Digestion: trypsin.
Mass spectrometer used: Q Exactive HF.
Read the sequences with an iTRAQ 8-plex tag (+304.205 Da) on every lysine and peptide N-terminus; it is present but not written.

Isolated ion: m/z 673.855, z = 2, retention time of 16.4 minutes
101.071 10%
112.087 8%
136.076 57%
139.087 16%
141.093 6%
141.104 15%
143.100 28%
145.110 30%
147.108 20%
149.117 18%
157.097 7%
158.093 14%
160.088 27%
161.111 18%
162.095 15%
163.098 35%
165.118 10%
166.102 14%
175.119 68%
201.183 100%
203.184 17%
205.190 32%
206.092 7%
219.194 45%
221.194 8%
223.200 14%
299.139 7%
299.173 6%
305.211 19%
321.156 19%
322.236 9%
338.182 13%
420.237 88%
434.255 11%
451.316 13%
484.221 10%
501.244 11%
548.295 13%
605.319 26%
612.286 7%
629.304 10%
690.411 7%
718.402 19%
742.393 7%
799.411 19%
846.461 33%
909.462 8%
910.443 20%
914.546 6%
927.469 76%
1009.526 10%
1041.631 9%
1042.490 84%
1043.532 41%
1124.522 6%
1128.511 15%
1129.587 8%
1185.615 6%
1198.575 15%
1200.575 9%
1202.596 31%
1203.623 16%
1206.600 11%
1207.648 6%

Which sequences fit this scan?
DQGLQYYR
Assignment confidence: 99%

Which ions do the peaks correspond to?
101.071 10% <immonium Q>
112.087 8% <immonium R-NH3>
136.076 57% <immonium Y>
139.087 16% <n/a>
141.093 6% <n/a>
141.104 15% <n/a>
143.100 28% <n/a>
145.110 30% <n/a>
147.108 20% <n/a>
149.117 18% <n/a>
157.097 7% <n/a>
158.093 14% <y1-NH3>
160.088 27% <n/a>
161.111 18% <n/a>
162.095 15% <n/a>
163.098 35% <n/a>
165.118 10% <n/a>
166.102 14% <n/a>
175.119 68% <y1>
201.183 100% <n/a>
203.184 17% <n/a>
205.190 32% <n/a>
206.092 7% <n/a>
219.194 45% <n/a>
221.194 8% <n/a>
223.200 14% <n/a>
299.139 7% <n/a>
299.173 6% <int QGL>
305.211 19% <whole tag>
321.156 19% <y2-NH3>
322.236 9% <n/a>
338.182 13% <y2>
420.237 88% <b1>
434.255 11% <n/a>
451.316 13% <n/a>
484.221 10% <y3-NH3>
501.244 11% <y3>
548.295 13% <b2>
605.319 26% <b3>
612.286 7% <n/a>
629.304 10% <y4>
690.411 7% <a4>
718.402 19% <b4>
742.393 7% <y5>
799.411 19% <y6>
846.461 33% <b5>
909.462 8% <n/a>
910.443 20% <y7-NH3>
914.546 6% <n/a>
927.469 76% <y7>
1009.526 10% <b6>
1041.631 9% <n/a>
1042.490 84% <n/a>
1043.532 41% <n/a>
1124.522 6% <n/a>
1128.511 15% <n/a>
1129.587 8% <n/a>
1185.615 6% <n/a>
1198.575 15% <n/a>
1200.575 9% <n/a>
1202.596 31% <n/a>
1203.623 16% <n/a>
1206.600 11% <n/a>
1207.648 6% <n/a>

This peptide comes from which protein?
Pyruvate dehydrogenase E1 component subunit alpha (A0A3Q1I135), residues 120 to 127 (other genes whose proteins hold it: 2).

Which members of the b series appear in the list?
b1, b2, b3, b4, b5 and b6.